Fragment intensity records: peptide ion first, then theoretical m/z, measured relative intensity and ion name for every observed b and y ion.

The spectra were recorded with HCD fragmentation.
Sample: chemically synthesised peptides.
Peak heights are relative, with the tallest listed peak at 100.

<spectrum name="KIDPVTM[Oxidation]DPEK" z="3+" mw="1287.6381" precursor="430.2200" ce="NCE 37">
<mzs>147.11 242.19 276.16 357.21 373.21 454.27 488.24 553.33 635.27 736.32</mzs>
<intensities>23 5 13 44 100 34 15 8 10 17</intensities>
<ann>"y1" "b2" "y2" "b3" "y3" "b4" "y4" "b5" "y5" "y6"</ann>
</spectrum>

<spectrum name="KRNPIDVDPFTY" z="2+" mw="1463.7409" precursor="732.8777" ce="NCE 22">
<mzs>182.08 283.13 285.20 399.25 469.76 518.28 527.25 591.82 609.38 642.34 741.35 823.48 856.37 938.51 1035.56 1066.51 1180.55 1182.63 1336.65</mzs>
<intensities>2 11 1 3 5 3 71 23 5 53 6 13 2 100 1 2 1 11 1</intensities>
<ann>"y1" "y2" "b2" "b3" "b8(2+)" "b9(2+)" "y4" "b10(2+)" "b5" "b11(2+)" "y6" "b7" "y7" "b8" "b9" "y9" "y10" "b10" "y11"</ann>
</spectrum>

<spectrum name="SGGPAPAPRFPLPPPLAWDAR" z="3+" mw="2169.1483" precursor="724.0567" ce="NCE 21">
<mzs>246.16 370.17 463.25 511.77 518.27 574.81 623.34 671.87 816.95 828.44 901.00 925.49 1022.54 1148.62</mzs>
<intensities>6 13 6 100 4 22 22 7 4 6 30 13 15 35</intensities>
<ann>"y2" "b5" "y8(2+)" "y9(2+)" "b11(2+)" "b12(2+)" "b13(2+)" "b14(2+)" "y14(2+)" "y7" "y16(2+)" "y8" "y9" "b12"</ann>
</spectrum>

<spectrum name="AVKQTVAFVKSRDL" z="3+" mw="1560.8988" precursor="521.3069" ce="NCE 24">
<mzs>171.11 299.21 309.68 314.19 349.71 359.22 423.25 427.27 432.75 468.27 490.26 517.80 528.31 568.33 618.36 627.38 632.36 696.40 698.42 717.43 745.94 845.49 864.49 935.53 944.56</mzs>
<intensities>16 3 7 1 1 7 3 7 10 9 18 4 7 28 27 3 81 100 9 9 1 9 4 6 4</intensities>
<ann>"b2" "b3" "y5(2+)" "b6(2+)" "b7(2+)" "y6(2+)" "b8(2+)" "b4" "y7(2+)" "y8(2+)" "y4" "y9(2+)" "b5" "y10(2+)" "y5" "b6" "y11(2+)" "y12(2+)" "b7" "y6" "y13(2+)" "b8" "y7" "y8" "b9"</ann>
</spectrum>

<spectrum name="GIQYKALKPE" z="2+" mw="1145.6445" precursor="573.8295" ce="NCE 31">
<mzs>171.11 245.11 299.17 373.21 462.23 488.78 500.30 545.32 557.33 590.33 661.37 685.42 774.45 848.49 902.55 976.55</mzs>
<intensities>15 100 28 13 8 17 6 13 11 3 16 14 19 14 9 5</intensities>
<ann>"b2" "y2" "b3" "y3" "b4" "y8(2+)" "b9(2+)" "y9(2+)" "y5" "b5" "b6" "y6" "b7" "y7" "b8" "y8"</ann>
</spectrum>

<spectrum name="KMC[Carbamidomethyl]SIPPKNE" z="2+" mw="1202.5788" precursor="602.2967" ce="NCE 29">
<mzs>148.06 262.10 359.17 390.20 420.17 487.25 507.21 528.77 584.30 620.29 717.34 784.42 942.49 944.45 1075.49</mzs>
<intensities>26 26 8 5 6 15 6 21 100 58 9 5 11 11 9</intensities>
<ann>"y1" "y2" "b6(2+)" "y3" "b3" "y4" "b4" "b9(2+)" "y5" "b5" "b6" "y7" "b8" "y8" "y9"</ann>
</spectrum>

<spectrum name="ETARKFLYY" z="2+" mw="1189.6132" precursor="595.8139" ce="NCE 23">
<mzs>182.08 231.10 345.14 367.20 423.75 458.23 480.77 505.28 531.29 586.33 605.30 733.39 846.48 889.49 960.53 1009.55</mzs>
<intensities>16 4 77 2 5 9 6 100 30 12 4 22 74 2 5 10</intensities>
<ann>"y1" "b2" "y2" "b6(2+)" "b7(2+)" "y3" "y7(2+)" "b8(2+)" "y8(2+)" "b5" "y4" "y5" "b7" "y6" "y7" "b8"</ann>
</spectrum>

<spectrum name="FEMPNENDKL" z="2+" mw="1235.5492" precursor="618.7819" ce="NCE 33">
<mzs>132.10 260.20 277.12 375.22 408.16 415.21 480.73 489.27 732.35 829.41 960.45 1089.49</mzs>
<intensities>2 5 100 2 2 21 6 8 12 82 33 4</intensities>
<ann>"y1" "y2" "b2" "y3" "b3" "y7(2+)" "y8(2+)" "y4" "y6" "y7" "y8" "y9"</ann>
</spectrum>

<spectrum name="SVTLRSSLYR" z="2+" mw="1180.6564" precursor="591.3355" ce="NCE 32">
<mzs>175.12 187.11 288.16 338.18 391.22 447.76 451.27 498.29 538.30 547.82 557.34 625.33 644.37 731.40 844.49 995.56 1007.55</mzs>
<intensities>100 49 28 9 4 8 4 8 21 4 12 57 3 14 56 4 65</intensities>
<ann>"y1" "b2" "b3" "y2" "y6(2+)" "y7(2+)" "y3" "y8(2+)" "y4" "y9(2+)" "b5" "y5" "b6" "b7" "b8" "y8" "b9"</ann>
</spectrum>